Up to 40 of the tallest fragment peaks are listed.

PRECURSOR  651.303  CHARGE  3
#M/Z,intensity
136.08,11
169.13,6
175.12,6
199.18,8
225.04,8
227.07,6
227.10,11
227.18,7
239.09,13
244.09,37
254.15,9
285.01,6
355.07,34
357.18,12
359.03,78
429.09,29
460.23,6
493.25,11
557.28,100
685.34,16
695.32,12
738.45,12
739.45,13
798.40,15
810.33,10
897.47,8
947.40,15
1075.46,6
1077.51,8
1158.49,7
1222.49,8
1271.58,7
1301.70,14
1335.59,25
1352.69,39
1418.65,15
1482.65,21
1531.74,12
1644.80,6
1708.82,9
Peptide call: DQLLFLM[+15.9949]QHDSDGFNR - 99%
Monoisotopic mass: 1950.8894 Da
Bond coverage: 11 of 15
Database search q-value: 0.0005
Residues whose order the peaks leave open: D1-Q2, S11-D12, G13-N15
Ion assignments: 175.12 is y1, 227.07 is b2-NH3, 244.09 is b2, 357.18 is b3, 493.25 is y4, 695.32 is y6, 810.33 is y7, 947.40 is y8, 1075.46 is y9, 1158.49 is y10-CH4SO, 1222.49 is y10, 1271.58 is y11-CH4SO, 1335.59 is y11, 1418.65 is y12-CH4SO, 1482.65 is y12, 1531.74 is y13-CH4SO, 1644.80 is y14-CH4SO, 1708.82 is y14

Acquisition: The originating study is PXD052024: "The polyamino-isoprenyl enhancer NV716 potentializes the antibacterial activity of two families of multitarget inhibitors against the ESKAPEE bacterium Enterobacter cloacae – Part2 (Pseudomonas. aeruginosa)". The sample originates from Pseudomonas aeruginosa BWHPSA046. Sample conditions: strain: PAO1; material: total cell lysate; extract: streptavidin enrichment of desthiobiotin-clicked proteins. Digested with trypsin. Acquisition instrument: Q Exactive Plus. Multiply charged fragments may be listed at their singly charged m/z, since the data were charge-deconvoluted.